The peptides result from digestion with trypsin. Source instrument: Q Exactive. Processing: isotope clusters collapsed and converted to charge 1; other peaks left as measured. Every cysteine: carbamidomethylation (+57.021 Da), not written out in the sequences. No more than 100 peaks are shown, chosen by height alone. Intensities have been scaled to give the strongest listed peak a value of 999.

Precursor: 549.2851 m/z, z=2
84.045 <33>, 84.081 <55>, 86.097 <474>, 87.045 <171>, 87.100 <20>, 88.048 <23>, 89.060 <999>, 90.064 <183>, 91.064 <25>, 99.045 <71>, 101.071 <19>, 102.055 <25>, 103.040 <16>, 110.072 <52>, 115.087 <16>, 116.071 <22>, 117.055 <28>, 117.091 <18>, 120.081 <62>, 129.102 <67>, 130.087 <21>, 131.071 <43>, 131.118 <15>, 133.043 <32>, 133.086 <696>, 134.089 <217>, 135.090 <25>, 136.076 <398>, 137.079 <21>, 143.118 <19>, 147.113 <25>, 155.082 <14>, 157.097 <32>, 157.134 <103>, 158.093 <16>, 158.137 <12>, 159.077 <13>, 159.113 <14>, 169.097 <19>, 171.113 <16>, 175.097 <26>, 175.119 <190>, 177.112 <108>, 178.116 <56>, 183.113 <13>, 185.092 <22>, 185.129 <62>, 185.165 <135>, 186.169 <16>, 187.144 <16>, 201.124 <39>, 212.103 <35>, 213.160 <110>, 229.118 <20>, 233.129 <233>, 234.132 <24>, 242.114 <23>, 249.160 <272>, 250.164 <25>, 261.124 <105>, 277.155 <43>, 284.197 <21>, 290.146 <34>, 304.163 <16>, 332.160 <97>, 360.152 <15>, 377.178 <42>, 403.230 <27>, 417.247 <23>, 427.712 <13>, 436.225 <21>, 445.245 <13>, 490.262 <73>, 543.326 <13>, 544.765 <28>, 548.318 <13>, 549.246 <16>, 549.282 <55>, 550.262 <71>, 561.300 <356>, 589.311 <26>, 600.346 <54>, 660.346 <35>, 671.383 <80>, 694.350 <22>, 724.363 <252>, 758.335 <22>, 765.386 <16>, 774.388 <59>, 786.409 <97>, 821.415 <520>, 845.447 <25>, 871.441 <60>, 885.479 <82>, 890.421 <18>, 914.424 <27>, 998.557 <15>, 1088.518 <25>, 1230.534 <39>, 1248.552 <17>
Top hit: YLPYAISDR (99%)
Theoretical neutral mass: 1096.5553 Da; Error: +0.3 ppm; Backbone bonds with an ion: 7 of 8; Measured neutral mass: 1096.556 Da; Order not shown by the fragments: Y1-L2
Peaks accounted for: 175.119: y1+; 290.146: y2+; 377.178: y3+; 490.262: y4+; 561.300: y5+; 724.363: y6+; 821.415: y7+; 277.155: b2+; 158.093: y1-NH3+; 360.152: y3-NH3+; 249.160: a2+; 549.282: p++; 332.160: PYA internal; 445.245: LPYA internal; 86.097: immonium L/I; 136.076: immonium Y; 87.100: immonium L/I isotope; 137.079: immonium Y isotope; 250.164: a2+ isotope